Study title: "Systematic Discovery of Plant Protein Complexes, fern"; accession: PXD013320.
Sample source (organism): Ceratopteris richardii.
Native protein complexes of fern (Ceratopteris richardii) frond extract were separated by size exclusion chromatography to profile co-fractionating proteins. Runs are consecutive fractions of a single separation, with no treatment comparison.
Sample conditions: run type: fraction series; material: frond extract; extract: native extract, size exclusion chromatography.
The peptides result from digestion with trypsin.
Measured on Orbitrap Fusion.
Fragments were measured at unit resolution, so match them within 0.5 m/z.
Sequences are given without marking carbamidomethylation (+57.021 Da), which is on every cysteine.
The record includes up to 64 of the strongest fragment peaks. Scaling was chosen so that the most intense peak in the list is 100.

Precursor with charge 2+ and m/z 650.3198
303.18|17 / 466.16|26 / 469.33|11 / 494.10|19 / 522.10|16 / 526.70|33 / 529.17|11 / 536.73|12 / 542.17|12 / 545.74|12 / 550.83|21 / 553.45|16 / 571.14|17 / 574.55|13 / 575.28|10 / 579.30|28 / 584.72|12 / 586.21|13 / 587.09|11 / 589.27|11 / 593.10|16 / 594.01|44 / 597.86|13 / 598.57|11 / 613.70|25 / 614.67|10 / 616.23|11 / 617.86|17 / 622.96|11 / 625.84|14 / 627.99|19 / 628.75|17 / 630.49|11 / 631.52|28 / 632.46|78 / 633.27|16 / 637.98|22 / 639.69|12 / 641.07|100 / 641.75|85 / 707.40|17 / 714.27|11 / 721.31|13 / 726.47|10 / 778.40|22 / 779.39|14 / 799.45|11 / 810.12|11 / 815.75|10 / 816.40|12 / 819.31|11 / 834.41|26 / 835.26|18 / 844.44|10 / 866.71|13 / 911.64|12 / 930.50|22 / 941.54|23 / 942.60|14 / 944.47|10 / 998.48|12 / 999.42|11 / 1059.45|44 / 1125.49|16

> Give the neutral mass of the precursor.
Take the m/z, subtract 1.00728, multiply what remains by 2, and you get 1298.625 Da.

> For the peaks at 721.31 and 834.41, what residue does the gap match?
The gap is 113.10, which matches leucine or isoleucine (L/I), residue mass 113.08.

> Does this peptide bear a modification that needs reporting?
None to report.

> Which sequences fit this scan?
SAAEYAQLYQR
Assignment confidence: very strong, 99%

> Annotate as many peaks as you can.
  303.18 y2
  466.16 y3
  579.30 y4
  707.40 y5
  778.40 y6
  941.54 y7
  721.31 b7
  834.41 b8
  1125.49 b10
  575.28 b6-H2O
  816.40 b8-H2O
  641.07 precursor-H2O++
  779.39 y6 isotope
  835.26 b8 isotope
  942.60 y7 isotope